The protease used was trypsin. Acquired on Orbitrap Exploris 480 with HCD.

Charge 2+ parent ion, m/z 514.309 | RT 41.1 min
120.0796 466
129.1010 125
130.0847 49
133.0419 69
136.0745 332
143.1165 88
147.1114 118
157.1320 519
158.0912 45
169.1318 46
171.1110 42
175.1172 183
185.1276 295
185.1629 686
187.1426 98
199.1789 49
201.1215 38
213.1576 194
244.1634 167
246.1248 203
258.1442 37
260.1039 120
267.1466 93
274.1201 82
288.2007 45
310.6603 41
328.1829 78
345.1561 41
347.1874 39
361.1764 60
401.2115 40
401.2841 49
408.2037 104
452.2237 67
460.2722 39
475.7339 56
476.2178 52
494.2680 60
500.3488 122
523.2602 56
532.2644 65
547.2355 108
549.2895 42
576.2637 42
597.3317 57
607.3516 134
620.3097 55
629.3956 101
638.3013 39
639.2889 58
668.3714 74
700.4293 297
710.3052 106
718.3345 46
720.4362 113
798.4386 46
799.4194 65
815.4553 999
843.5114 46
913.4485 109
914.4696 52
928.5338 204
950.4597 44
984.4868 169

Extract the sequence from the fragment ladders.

The neutral mass of the precursor (m/z 514.309, 2+) is 1026.603 Da.

Starting from water plus a proton (19.018), the y series reads from the C-terminus:
y1 175.1172: +156.0994 = R
y2 288.2007: +113.0835 = L/I
y3 401.2841: +113.0834 = L/I
y4 500.3488: +99.0647 = V
y5 629.3956: +129.0468 = E
y6 700.4293: +71.0337 = A
y7 815.4553: +115.0260 = D
y8 928.5338: +113.0785 = L/I
From the final y ion to the full peptide (MH+): 99.08 = V

Reading the b ions from the N-terminus, with a proton (1.007) as the start:
b2 213.1576: +212.1503 = a gap that fits L/I + V (order open)
b3 328.1829: +115.0253 = D

For the matched peptide, VLDAEVLLR, the calculated mass is 1026.607 Da. The masses do not tell L from I, so that choice is not read from the ladders.

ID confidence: 99%
Ion assignments: 815.46 [y7]; 185.16 [a2]; 700.43 [y6]; 928.53 [y8]; 213.16 [b2]; 175.12 [y1]; 500.35 [y4]; 629.40 [y5]; 328.18 [b3]; 401.28 [y3]; 288.20 [y2]; 158.09 [y1-NH3]
Probably co-isolated: ALVC[+57.0215]LANMAHLAEK (3+, m/z 514.27): 147.11 [y1]; 185.13 [b2]; 347.19 [y3]; 460.27 [y4]; 597.33 [y5]; 668.37 [y6]; 913.45 [y8]; 984.49 [y9]